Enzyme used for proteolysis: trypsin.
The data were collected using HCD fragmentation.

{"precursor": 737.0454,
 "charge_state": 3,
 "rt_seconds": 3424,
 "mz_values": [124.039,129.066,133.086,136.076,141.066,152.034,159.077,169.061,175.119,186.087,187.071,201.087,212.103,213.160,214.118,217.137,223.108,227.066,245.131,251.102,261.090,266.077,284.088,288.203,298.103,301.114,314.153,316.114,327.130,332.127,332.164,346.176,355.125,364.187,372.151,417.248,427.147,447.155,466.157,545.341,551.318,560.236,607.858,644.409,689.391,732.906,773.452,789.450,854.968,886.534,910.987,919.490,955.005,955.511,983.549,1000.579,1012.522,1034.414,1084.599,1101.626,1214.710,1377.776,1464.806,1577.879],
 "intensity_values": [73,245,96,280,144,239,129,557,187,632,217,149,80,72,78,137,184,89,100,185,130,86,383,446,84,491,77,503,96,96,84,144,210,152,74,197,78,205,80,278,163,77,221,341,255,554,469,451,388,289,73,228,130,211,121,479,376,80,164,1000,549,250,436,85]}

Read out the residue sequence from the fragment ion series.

Given a precursor m/z of 737.0454 and a charge of 3+, the neutral mass equals 2208.114 Da.

The y series is read from the C-terminus and starts from water plus a proton (19.018):
y1 175.119: +156.101 = R
y2 288.203: +113.084 = L/I
y3 417.248: +129.045 = E
y4 545.341: +128.093 = K
y5 644.409: +99.068 = V
y6 773.452: +129.043 = E
y7 886.534: +113.082 = L/I
y8 1000.579: +114.045 = N
y9 1101.626: +101.047 = T
y10 1214.710: +113.084 = L/I
y11 1377.776: +163.066 = Y
y12 1464.806: +87.030 = S
y13 1577.879: +113.073 = L/I
Gap from the last y ion to MH+: 631.24 = an unresolved gap

b ladder, starting at 1.007 for a proton, read from the N-terminus:
b2 186.087: +185.080 = possibly A + N, or G + Q
b3 301.114: +115.027 = D
b4 372.151: +71.037 = A

Given the precursor mass, the b ion at 372.151 and the y ion at 1577.879 break bonds that are 260.10 apart: possibly E + M, or P + Y

Together the steps give [gap 185.080]DA[gap 260.10]LSYLTNLEVKELR, with each open stretch written as its mass. L stands for leucine or isoleucine, which have the same mass.

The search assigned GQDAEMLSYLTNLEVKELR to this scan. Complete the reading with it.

Gap 185.080 -> GQ (185.080)
Gap 260.10 -> EM (260.083)
The whole peptide comes to 2208.110 Da, against 2208.114 measured.

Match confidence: 0.99
Annotated peaks:
m/z 136.076: Imm-Y
m/z 159.077: internal-DA-CO
m/z 169.061: b2-NH3
m/z 175.119: y1
m/z 186.087: b2
m/z 187.071: internal-DA
m/z 201.087: internal-AE
m/z 217.137: internal-ML-CO
m/z 223.108: internal-SY-CO
m/z 245.131: internal-ML
m/z 251.102: internal-SY
m/z 261.090: internal-EM
m/z 284.088: b3-NH3
m/z 288.203: y2
m/z 298.103: internal-DAE-H2O
m/z 301.114: b3
m/z 314.153: internal-MLS-H2O
m/z 316.114: internal-DAE
m/z 332.127: internal-AEM
m/z 332.164: internal-MLS
m/z 346.176: internal-LSY-H2O
m/z 355.125: b4-NH3
m/z 364.187: internal-LSY
m/z 372.151: b4
m/z 417.248: y3
m/z 447.155: internal-DAEM
m/z 545.341: y4
m/z 551.318: y9 2+
m/z 607.858: y10 2+
m/z 644.409: y5
m/z 689.391: y11 2+
m/z 732.906: y12 2+
m/z 773.452: y6
m/z 789.450: y13 2+
m/z 854.968: y14 2+
m/z 886.534: y7
m/z 919.490: y15 2+
m/z 955.005: y16 2+
m/z 955.511: y16 2+ iso1
m/z 983.549: y8-NH3
m/z 1000.579: y8
m/z 1012.522: y17 2+
m/z 1084.599: y9-NH3
m/z 1101.626: y9
m/z 1214.710: y10
m/z 1377.776: y11
m/z 1464.806: y12
m/z 1577.879: y13